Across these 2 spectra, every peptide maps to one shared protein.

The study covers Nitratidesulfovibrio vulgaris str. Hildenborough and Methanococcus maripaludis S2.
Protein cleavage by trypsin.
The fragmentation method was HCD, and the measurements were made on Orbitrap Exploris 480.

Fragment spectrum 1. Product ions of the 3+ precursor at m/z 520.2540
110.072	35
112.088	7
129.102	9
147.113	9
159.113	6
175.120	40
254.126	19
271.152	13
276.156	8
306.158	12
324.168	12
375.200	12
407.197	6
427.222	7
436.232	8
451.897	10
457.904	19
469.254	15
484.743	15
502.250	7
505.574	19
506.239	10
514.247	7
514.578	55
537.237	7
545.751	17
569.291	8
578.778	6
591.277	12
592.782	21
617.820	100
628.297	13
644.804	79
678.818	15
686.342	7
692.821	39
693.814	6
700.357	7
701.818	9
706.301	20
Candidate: NRPTPMRDSEAER (near certain)
Ions assigned:
112.088	R-NH3 immonium
175.120	y1
254.126	b2-NH3
271.152	b2
375.200	y3
427.222	b7^2
469.254	b4
484.743	b8^2
514.247	precursor-H2O^3
514.578	precursor-NH3^3
537.237	y9-NH3^2
545.751	y9^2
591.277	y5
592.782	b10^2
628.297	b11^2
644.804	y11^2
692.821	b12^2
706.301	y6

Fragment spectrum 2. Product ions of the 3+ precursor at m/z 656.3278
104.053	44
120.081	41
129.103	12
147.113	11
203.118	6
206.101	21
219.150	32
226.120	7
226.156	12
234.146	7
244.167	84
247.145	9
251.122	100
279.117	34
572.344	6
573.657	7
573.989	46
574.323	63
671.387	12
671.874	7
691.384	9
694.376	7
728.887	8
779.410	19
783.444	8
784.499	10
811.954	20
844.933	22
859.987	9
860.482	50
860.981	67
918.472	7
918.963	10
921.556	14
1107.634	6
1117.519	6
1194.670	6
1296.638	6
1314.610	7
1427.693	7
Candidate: MFMTDFSWHLVQSIPK (near certain)
Ions assigned:
104.053	M immonium
120.081	F immonium
129.103	y1-H2O
147.113	y1
226.156	y2-H2O
244.167	y2
251.122	a2
279.117	b2
572.344	y5
728.887	y12^2
779.410	y13^2
784.499	y7
844.933	y14^2
918.472	y15^2
921.556	y8
1107.634	y9
1194.670	y10

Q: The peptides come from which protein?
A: Transcription termination/antitermination protein NusG (nusG, Q727D2, Nitratidesulfovibrio vulgaris).

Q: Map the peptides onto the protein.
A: MFMTDFSWHLVQSIPK (76-91), NRPTPMRDSEAER (100-112).

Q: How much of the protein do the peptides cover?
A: Residue count: 29 covered of 183 total (16%).